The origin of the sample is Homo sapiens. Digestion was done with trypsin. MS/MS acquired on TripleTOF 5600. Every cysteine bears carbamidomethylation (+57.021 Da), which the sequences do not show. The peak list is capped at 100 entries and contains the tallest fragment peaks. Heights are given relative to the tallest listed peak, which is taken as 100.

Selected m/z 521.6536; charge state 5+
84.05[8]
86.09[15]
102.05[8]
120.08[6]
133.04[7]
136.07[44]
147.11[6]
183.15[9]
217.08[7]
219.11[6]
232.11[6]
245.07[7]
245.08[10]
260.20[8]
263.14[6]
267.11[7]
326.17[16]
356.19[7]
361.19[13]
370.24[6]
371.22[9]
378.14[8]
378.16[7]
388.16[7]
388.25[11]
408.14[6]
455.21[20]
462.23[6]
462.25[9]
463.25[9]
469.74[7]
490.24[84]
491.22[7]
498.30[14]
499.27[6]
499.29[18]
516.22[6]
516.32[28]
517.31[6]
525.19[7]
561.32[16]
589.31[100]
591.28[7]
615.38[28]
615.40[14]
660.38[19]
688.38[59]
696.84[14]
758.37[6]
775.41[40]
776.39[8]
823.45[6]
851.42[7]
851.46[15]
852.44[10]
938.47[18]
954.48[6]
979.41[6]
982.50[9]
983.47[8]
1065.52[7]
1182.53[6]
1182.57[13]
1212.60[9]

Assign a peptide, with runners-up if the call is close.
RGFEVVYMTEPIDEYCVQQLK [confident]

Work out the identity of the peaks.
86.09 -> Imm-L/I | 102.05 -> Imm-E | 120.08 -> Imm-F | 133.04 -> Imm-C(cam) | 136.07 -> Imm-Y | 147.11 -> y1 | 260.20 -> y2 | 263.14 -> internal VY | 356.19 -> internal VQQ | 361.19 -> b3 | 370.24 -> y3-H2O | 371.22 -> y3-NH3 | 388.25 -> y3 | 408.14 -> internal DEY | 455.21 -> internal EPID | 462.25 -> a4 | 469.74 -> y7²⁺ | 490.24 -> b4 | 498.30 -> y4-H2O | 499.29 -> y4-NH3 | 516.22 -> internal CVQQ | 516.32 -> y4 | 561.32 -> a5 | 589.31 -> b5 | 615.38 -> y5 | 660.38 -> a6 | 688.38 -> b6 | 696.84 -> y11²⁺ | 758.37 -> y6-NH3 | 775.41 -> y6 | 823.45 -> a7 | 851.46 -> b7 | 938.47 -> y7 | 1065.52 -> b9-H2O | 1182.53 -> y9

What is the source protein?
Heat shock protein HSP 90-beta (HSP90AB1, P08238), residues 506 to 526.